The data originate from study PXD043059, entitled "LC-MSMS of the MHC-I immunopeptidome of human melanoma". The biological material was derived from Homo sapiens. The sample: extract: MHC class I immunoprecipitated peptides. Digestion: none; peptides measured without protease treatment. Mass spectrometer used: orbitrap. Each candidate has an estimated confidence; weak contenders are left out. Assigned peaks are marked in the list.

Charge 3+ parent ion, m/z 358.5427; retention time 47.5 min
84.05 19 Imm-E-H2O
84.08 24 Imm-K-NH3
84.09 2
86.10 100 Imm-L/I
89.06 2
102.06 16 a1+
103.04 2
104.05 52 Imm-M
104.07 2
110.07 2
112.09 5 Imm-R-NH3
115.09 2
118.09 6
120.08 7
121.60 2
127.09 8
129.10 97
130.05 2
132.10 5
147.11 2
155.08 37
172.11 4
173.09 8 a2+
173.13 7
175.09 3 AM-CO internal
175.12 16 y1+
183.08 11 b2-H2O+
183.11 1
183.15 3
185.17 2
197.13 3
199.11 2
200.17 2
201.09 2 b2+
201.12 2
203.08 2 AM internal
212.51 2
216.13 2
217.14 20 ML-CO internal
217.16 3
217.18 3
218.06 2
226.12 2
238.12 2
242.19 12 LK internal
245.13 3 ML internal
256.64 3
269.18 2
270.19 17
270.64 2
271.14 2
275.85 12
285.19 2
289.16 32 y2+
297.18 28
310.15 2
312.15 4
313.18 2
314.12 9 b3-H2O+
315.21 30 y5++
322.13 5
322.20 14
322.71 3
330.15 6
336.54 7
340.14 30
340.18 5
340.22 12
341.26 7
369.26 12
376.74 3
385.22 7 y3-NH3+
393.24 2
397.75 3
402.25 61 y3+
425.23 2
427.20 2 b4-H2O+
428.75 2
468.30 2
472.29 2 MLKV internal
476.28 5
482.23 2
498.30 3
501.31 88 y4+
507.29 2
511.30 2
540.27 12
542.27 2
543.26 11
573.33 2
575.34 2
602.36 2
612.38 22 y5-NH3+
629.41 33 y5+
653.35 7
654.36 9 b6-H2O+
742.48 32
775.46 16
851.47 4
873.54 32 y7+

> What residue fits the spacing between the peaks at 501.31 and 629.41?
Subtraction gives 128.10, which matches the residue mass of lysine (K) (128.09).

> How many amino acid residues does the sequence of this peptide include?
Residues: 9.

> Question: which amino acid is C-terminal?
R = arginine.

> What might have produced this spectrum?
  EAMLKVINR - 0.99

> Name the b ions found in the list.
b2.

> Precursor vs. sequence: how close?
The deviation from the calculated m/z of 358.5427 is 0.0 ppm.

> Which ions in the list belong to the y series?
y1, y2, y3, y4, y5 and y7.

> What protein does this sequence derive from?
Melanoma-associated antigen B17 (MAGEB17, A8MXT2), residues 133 to 141.